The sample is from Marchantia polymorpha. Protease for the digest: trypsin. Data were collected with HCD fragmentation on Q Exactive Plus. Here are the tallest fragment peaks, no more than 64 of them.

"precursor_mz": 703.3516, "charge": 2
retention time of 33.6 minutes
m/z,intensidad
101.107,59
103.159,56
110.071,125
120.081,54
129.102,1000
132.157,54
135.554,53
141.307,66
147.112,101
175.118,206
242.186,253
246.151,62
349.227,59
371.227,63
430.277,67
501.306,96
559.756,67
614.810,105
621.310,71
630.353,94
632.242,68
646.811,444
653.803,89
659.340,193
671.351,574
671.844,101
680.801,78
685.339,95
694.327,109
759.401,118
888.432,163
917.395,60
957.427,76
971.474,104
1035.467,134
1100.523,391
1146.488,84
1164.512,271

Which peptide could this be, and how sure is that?
* LKEM[Oxidation]EEEAAALR | high

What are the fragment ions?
{"y(1)": 175.118, "y(4)": 430.277, "y(5)": 501.306, "y(6)": 630.353, "y(7)": 759.401, "y(8)": 888.432, "y(9)": 1035.467, "y(10)": 1164.512, "y(11)++": 646.811, "b(2)": 242.186, "b(3)": 371.227, "b(10)++": 559.756, "y(9)-CH4SO": 971.474, "y(10)-CH4SO": 1100.523, "y(10)-H2O": 1146.488, "y(11)-CH4SO++": 614.810, "precursor-CH4SO++": 671.351, "imm K": 101.107}

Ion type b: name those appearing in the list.
b2, b3 and b10.

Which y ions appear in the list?
y1, y4, y5, y6, y7, y8, y9, y10 and y11.